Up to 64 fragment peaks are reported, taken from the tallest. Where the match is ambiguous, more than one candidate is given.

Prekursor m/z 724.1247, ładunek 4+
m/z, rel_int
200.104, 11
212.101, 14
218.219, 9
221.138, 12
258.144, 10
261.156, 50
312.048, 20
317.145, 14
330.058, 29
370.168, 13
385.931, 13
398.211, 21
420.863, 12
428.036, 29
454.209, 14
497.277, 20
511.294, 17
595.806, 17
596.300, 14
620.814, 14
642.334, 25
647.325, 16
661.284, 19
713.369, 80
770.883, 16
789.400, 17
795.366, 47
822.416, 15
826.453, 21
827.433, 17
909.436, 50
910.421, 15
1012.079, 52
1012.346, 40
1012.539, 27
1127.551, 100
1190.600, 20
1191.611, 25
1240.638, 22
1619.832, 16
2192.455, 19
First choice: LGSTAVSITHDLASAQTIGDEIAMLHGGK (very likely, 90%)
Modified residues: none; Share of listed intensity explained: 40%; Backbone bonds with an ion: 10 of 28; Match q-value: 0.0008; Observed mass: 2892.470 Da; Stretches of unproven order: L1-S3, T4-S14, A15-T17, G19-E21, G27-K29
Peaks accounted for: b3 at 258.144, y3 at 261.156, int(GSTA) at 317.145, y4 at 398.211, y5 at 511.294, y12²⁺ at 620.814, y6 at 642.334, y7 at 713.369, y15²⁺ at 770.883, y8 at 826.453, b17²⁺ at 827.433, y11 at 1127.551, y12 at 1240.638

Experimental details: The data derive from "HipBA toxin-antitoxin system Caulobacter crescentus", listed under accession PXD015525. Sampled organism(s): Caulobacter vibrioides NA1000. The study examines three hipBA toxin-antitoxin modules in Caulobacter crescentus and their role in antibiotic persistence and phosphorylation of aminoacyl-tRNA synthetases. These runs are an initial phosphoproteome of unstressed wild-type NA1000 in exponential growth, analysed as strong cation exchange fractions enriched for phosphopeptides. Experimental condition: strain: NA1000; material: cells; genotype: wild type; time: exponential phase; medium: PYE; extract: SCX fraction, IMAC phosphopeptide enrichment. Digested with trypsin. Fragmentation by HCD; spectra measured on Q Exactive.